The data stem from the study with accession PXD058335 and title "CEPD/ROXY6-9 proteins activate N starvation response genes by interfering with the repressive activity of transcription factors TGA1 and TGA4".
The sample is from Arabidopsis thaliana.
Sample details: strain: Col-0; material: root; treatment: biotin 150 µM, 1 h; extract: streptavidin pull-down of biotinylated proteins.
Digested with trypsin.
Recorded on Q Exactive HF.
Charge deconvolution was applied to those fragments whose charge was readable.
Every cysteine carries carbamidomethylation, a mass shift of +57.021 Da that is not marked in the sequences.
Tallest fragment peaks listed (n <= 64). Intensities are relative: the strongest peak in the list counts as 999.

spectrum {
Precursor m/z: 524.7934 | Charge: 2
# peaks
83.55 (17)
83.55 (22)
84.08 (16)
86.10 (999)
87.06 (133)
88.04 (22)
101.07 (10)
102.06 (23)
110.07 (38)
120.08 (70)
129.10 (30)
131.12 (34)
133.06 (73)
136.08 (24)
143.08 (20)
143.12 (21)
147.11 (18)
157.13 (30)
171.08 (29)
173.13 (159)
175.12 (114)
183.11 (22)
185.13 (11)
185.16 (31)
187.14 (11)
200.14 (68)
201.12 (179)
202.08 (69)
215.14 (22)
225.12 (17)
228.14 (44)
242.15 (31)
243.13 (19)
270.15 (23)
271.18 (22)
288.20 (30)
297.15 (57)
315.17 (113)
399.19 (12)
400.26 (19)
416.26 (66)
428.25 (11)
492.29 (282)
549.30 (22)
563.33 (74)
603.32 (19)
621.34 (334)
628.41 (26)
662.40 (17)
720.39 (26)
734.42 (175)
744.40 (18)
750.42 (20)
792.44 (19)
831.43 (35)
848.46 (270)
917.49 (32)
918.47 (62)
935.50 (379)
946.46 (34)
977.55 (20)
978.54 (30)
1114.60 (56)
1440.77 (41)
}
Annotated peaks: 175.12 [y1 +R], 288.20 [y2 +I], 492.29 [y4 +GF], 621.34 [y5 +E], 734.42 [y6 +L], 848.46 [y7 +N], 935.50 [y8 +S], 201.12 [b2 +IS], 315.17 [b3 +N], 428.25 [b4 +L], 271.18 [y2-NH3], 831.43 [y7-NH3], 917.49 [y8-H2O], 918.47 [y8-NH3], 183.11 [b2-H2O], 297.15 [b3-H2O], 173.13 [a2], 400.26 [a4], 200.14 [int NL-CO], 202.08 [int SN], 215.14 [int LE-CO], 225.12 [int LE-H2O], 228.14 [int NL], 243.13 [int LE], 86.10 [imm L/I], 87.06 [imm N], 102.06 [imm E], 120.08 [imm F]
First choice: ISNLEGFIR (99%)
Matched intensity: 79%; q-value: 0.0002